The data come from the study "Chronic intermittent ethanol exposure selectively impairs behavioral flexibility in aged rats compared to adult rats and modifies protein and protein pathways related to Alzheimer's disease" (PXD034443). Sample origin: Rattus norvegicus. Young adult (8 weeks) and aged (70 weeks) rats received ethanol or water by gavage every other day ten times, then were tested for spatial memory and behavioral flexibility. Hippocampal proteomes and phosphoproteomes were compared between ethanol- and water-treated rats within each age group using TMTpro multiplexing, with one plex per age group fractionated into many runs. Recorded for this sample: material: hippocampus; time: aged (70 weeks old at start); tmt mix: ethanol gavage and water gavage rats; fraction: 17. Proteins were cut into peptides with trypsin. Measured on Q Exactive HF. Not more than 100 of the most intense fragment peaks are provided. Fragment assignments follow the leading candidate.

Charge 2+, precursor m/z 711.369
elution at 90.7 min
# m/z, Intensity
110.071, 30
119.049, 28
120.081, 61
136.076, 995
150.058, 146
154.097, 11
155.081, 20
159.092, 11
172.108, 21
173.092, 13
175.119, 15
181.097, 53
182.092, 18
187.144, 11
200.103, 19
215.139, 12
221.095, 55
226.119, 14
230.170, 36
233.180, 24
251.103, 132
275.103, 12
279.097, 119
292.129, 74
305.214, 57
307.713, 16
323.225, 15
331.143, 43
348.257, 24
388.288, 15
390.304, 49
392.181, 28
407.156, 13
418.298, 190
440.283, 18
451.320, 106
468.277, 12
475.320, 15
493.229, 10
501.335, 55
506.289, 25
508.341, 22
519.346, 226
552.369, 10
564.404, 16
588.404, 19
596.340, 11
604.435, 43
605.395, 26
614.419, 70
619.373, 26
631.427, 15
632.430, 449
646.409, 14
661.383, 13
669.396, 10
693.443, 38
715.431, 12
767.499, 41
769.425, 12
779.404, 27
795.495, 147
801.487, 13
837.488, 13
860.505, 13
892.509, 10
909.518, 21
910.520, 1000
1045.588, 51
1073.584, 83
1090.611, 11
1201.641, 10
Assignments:
| m/z | ion |
|---|---|
| 136.076 | Imm-Y |
| 150.058 | y_1 |
| 172.108 | int(QA-CO) |
| 187.144 | int(TL-CO) |
| 200.103 | int(QA) |
| 215.139 | int(TL) |
| 221.095 | y_2 |
| 251.103 | int(YD-CO) |
| 279.097 | int(YD) |
| 292.129 | int(YQ) |
| 305.214 | intact tag |
| 331.143 | y_3-H2O |
| 390.304 | a_1 |
| 392.181 | int(LYD) |
| 407.156 | int(DYQ) |
| 418.298 | b_1 |
| 493.229 | int(TLYD) |
| 501.335 | b_2-H2O |
| 519.346 | b_2 |
| 604.435 | a_3 |
| 614.419 | b_3-H2O |
| 632.430 | b_3 |
| 767.499 | a_4 |
| 795.495 | b_4 |
| 892.509 | b_5-H2O |
| 910.520 | b_5 |
| 1045.588 | a_6 |
| 1073.584 | b_6 |
| 1201.641 | b_7 |
Peptide: [TMTpro]-ITLYDYQAM
Posterior probability: 0.99
Chemical formula: C59[13C]7H101N11[15N]2O19S | Calculated mass: 1420.7233 Da | Explained intensity: 82% | Bonds covered: 8 of 8 | Organism: Rattus norvegicus | Precursor neutral mass: 1420.723 Da | Termini: one end was not made by the enzyme | Order not shown by the fragments: none